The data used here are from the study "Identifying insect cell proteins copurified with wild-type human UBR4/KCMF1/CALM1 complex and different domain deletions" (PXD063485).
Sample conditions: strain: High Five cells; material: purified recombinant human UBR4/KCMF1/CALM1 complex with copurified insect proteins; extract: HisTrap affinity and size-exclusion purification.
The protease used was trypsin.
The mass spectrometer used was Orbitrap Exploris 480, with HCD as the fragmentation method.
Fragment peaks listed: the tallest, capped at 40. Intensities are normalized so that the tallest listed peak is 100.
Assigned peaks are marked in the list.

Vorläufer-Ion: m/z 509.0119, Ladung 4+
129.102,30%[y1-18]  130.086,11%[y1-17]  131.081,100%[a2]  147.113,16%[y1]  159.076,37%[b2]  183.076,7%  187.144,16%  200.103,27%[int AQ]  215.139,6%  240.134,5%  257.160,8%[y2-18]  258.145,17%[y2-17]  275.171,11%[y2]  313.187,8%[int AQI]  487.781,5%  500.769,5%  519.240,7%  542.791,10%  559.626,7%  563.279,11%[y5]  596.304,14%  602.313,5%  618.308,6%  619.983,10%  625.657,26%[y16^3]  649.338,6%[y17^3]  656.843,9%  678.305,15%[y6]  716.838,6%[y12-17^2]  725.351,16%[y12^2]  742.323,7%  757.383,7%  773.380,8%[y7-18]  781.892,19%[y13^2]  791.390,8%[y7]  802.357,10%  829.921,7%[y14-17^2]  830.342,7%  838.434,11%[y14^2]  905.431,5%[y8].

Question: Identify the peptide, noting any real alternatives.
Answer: {"SAAQILHRNHNIDSNSQK": "99%"}

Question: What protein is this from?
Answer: Mediator of RNA polymerase II transcription subunit 29 (LOC113499686, A0A7E5W6A8), residues 76 to 93.

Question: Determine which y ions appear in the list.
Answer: y1, y2, y5, y6, y7, y8, y12, y13, y14, y16 and y17.

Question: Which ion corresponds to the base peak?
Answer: Ion: a2. m/z: 131.081. Corresponds to the first 2 residues (SA), charge 1+, minus CO.

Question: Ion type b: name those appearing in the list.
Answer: b2.